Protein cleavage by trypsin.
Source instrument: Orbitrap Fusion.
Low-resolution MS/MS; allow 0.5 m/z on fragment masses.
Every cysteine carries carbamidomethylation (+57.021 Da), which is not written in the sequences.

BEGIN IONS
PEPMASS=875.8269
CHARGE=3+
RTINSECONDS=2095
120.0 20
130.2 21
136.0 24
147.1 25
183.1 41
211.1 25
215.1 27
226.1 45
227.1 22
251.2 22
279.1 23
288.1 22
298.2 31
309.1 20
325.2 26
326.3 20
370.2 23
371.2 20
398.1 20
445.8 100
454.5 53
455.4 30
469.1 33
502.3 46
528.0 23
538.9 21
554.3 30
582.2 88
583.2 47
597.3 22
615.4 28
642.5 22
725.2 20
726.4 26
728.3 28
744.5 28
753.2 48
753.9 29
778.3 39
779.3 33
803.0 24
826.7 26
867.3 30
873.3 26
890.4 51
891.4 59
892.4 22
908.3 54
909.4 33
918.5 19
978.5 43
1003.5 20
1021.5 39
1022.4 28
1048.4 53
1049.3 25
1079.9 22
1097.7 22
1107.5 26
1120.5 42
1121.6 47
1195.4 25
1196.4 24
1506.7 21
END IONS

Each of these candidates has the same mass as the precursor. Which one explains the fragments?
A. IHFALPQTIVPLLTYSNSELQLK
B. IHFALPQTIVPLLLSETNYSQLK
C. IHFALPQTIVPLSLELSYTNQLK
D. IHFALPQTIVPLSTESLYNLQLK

Answer: D
Matched b and y ions: 14 for A, 14 for B, 14 for C and 19 for D.

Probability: 98%
Fragment annotation:
ion	m/z
y1	147.1
y5	615.4
y6	778.3
y7	891.4
y8	978.5
y9	1107.5
y9^2	554.3
y13^2	753.2
y14^2	803.0
b3	398.1
b4	469.1
b5	582.2
b8	908.3
b8^2	454.5
b9	1021.5
b10	1120.5
y5-18	597.3
y13-18^2	744.5
b8-18	890.4
b9-18	1003.5
y4^2 or b2	251.2
a3 or y3-18	370.2
immonium F	120.0
immonium Y	136.0
y7+i	892.4
b8+i	909.4